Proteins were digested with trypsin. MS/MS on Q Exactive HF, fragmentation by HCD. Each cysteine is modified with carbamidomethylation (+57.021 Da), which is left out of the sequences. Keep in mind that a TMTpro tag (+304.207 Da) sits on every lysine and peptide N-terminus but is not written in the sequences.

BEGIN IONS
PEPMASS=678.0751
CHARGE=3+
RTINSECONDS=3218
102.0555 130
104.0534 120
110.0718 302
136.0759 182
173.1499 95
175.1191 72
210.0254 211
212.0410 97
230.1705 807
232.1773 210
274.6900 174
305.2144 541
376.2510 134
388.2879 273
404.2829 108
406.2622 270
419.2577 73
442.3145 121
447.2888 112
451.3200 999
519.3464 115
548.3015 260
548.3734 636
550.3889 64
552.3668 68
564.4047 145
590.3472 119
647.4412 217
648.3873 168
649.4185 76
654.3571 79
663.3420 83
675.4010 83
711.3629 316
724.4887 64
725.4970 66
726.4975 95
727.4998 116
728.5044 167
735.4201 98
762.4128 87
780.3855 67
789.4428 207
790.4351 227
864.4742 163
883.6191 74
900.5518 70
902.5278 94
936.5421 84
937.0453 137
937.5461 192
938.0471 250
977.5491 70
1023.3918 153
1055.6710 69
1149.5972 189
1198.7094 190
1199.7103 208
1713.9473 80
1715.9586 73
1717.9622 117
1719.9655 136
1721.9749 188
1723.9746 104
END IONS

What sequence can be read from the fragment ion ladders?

The neutral mass calculated from the precursor m/z 678.0751 and charge 3+ is 2031.203 Da.

The y ladder begins at 19.018 (water plus a proton) and is read from the C-terminus:
y1 451.3200: +432.3022 = K(+304.21)
y2 883.6191: +432.2991 = K(+304.21)
y4 1055.6710: +172.0519 = a gap consistent with D + G
From the last y ion to the whole peptide (MH+): 976.54 = an open gap

In the b series, reading runs from the N-terminus and begins at a proton (1.007):
b1 406.2622: +405.2549 = T with the terminal +304.21
b2 519.3464: +113.0842 = L/I
b3 648.3873: +129.0409 = E
b4 735.4201: +87.0328 = S
b6 977.5491: +242.1290 = a gap consistent with E + L/I
b8 1149.5972: +172.0481 = a gap consistent with D + G
Subtracting water and the last b ion from MH+: 864.60 = perhaps K(+304.21) + K(+304.21)

That gives TLES{242.1290}{172.0481}KK; these steps do not settle the rest. L is written for L/I.

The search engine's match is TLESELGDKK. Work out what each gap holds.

Gap 242.1290 -> EL (242.127)
Gap 172.0481 -> GD (172.048)
Its calculated mass is 2031.203 Da, and the precursor gives 2031.203.

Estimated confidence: 99%
Peaks accounted for: 102.0555 (imm. E), 305.2144 (intact tag), 406.2622 (b(1)+), 442.3145 (y(2)++), 451.3200 (y(1)+), 519.3464 (b(2)+), 648.3873 (b(3)+), 735.4201 (b(4)+), 883.6191 (y(2)+), 977.5491 (b(6)+), 1055.6710 (y(4)+), 1149.5972 (b(8)+)